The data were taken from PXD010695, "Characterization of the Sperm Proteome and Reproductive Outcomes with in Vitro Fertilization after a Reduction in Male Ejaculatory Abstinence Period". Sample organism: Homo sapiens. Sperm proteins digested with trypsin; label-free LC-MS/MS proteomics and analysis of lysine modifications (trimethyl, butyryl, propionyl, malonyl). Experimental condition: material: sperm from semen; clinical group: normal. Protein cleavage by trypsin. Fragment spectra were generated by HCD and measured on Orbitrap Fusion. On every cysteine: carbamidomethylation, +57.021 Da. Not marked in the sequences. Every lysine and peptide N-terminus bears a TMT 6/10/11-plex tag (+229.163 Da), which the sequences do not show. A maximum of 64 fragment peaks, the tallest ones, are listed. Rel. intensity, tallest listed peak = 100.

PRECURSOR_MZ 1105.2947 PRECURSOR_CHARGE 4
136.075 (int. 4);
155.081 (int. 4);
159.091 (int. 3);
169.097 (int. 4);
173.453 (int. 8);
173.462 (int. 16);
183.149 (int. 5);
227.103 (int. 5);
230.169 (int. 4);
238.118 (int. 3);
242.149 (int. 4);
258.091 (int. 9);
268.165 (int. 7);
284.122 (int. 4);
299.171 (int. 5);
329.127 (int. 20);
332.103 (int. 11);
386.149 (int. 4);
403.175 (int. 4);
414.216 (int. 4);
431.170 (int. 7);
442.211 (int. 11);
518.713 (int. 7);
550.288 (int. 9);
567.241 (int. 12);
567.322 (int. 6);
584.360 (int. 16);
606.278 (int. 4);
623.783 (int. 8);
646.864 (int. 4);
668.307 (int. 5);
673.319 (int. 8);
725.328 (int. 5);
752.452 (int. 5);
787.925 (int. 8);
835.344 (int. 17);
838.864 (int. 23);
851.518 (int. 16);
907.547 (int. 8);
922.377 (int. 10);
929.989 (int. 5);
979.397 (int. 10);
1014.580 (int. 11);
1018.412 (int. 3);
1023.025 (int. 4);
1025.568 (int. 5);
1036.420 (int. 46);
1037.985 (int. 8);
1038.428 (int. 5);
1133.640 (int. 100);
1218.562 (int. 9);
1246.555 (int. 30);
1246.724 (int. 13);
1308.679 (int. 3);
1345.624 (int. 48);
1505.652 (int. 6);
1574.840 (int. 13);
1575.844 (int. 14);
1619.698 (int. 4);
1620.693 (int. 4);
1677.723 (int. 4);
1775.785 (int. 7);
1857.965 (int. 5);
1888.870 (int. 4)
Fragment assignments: Imm-Y = 136.08, int GP = 155.08, Imm-W = 159.09, int PA = 169.10, int PE = 227.10, whole tag = 230.17, int LQ = 242.15, int PC = 258.09, int GPL = 268.17, int GPE = 284.12, int LQG = 299.17, int PCA = 329.13, int CNG = 332.10, int VCNG = 431.17, int PCAL = 442.21, y5 = 550.29, y8^2 = 567.32, int PEK = 584.36, b3 = 606.28, int PEPCAL = 668.31, int PEKPA = 752.45, y12^2 = 787.93, b6 = 835.34, int PEKPAV = 851.52, y6 = 907.55, b7 = 922.38, b8 = 979.40, b9-H2O = 1018.41, b9 = 1036.42, y8 = 1133.64, a11 = 1218.56, b11 = 1246.56, y9 = 1246.72, b12 = 1345.62, b13 = 1505.65, y12 = 1574.84, y12 13C = 1575.84, b14 = 1619.70, b14 13C = 1620.69, b16 = 1775.79, y15 = 1857.97, b17 = 1888.87
Best candidate: DTCGGDSGGPLVCNGVLQGITSWGPEPCALPEKPAVYT (confidence 0.90)
Modified residues: only the fixed ones
Elemental formula: C186[13C]8H303N47[15N]2O62S3
Monoisotopic mass: 4417.1434 Da
Bonds covered: 17 of 37
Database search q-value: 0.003
Protein match: Kallikrein-2 (KLK2, P20151)
Position in protein: 207-244
Protein's organism: Homo sapiens
Cleavage: one end was not made by the enzyme
Order not shown by the fragments: D1-C3, G4-D6, P10-L11, G15-V16, Q18-W23, G24-E26, P27-A29, P31-E32, P34-T38